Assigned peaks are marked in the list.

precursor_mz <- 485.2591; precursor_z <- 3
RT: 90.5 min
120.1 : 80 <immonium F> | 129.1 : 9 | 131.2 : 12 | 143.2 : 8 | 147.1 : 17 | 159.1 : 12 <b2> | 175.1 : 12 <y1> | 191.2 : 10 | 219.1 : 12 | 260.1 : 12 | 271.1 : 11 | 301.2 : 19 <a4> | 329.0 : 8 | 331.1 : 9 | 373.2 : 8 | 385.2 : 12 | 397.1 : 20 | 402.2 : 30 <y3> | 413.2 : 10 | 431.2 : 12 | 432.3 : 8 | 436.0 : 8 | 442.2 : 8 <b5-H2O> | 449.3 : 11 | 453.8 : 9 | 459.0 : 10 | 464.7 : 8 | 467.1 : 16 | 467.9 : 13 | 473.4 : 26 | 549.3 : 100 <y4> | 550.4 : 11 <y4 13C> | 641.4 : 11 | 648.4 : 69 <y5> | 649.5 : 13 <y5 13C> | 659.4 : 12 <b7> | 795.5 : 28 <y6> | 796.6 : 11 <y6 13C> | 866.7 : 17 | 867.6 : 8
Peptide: GTGIMQAFVFNLR
Match probability: 99%
PTMs: none; Formula: C66H104N18O17S; Calculated monoisotopic mass: 1452.7548 Da; Precursor mass error: +0.5 ppm; Intensity explained: 56%; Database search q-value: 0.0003; Neutral mass: 1452.755 Da

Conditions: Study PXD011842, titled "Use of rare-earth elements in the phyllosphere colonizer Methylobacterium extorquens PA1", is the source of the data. The sample was sourced from Methylorubrum extorquens PA1. The sample: strain: PA1; material: bacterial cells; setting: in planta (Arabidopsis thaliana phyllosphere). The proteins were cleaved with trypsin. The fragmentation method was HCD, and the measurements were made on Orbitrap Fusion. The fragment scans are low resolution (about ±0.5 m/z).